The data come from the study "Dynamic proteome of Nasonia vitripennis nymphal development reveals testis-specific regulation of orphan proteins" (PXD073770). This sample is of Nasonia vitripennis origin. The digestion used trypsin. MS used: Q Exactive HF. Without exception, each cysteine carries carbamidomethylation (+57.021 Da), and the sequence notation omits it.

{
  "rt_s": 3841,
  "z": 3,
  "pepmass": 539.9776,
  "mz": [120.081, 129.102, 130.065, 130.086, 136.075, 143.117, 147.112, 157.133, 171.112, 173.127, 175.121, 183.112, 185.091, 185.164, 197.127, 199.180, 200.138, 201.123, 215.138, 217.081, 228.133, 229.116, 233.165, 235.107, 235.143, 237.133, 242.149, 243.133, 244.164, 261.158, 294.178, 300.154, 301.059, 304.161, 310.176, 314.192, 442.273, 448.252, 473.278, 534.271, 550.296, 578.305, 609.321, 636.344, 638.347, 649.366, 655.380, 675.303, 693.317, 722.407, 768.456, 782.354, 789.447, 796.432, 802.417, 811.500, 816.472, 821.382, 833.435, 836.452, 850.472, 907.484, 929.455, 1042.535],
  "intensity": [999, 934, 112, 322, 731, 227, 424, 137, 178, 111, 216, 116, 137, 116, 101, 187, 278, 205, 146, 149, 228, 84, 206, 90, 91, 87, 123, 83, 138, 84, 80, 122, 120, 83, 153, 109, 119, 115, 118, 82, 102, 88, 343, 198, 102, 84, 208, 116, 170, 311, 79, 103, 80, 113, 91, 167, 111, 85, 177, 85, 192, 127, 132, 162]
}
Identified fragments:
* 129.10 = y(1)-H2O
* 130.09 = y(1)-NH3
* 136.08 = imm(Y)
* 147.11 = y(1)
* 300.15 = int. LGE
* 310.18 = y(2)
* 473.28 = y(8)-H2O++
* 609.32 = y(5)
* 638.35 = b(6)-NH3
* 655.38 = b(6)
* 722.41 = y(6)
* 768.46 = b(7)
* 833.44 = y(7)-NH3
* 850.47 = y(7)
Sequences that fit:
1. VKEQGILQLGELYK [0.90]
Calculated mass: 1616.9138 Da
Matched intensity: 36%
Backbone bonds with an ion: 6 of 13
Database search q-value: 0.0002
Protein match: PCI domain-containing protein (A0A7M6UV03)
Position in protein: 46-59
Taxon: Nasonia vitripennis
Order not fixed by the main ion series: V1-I6, G10-L12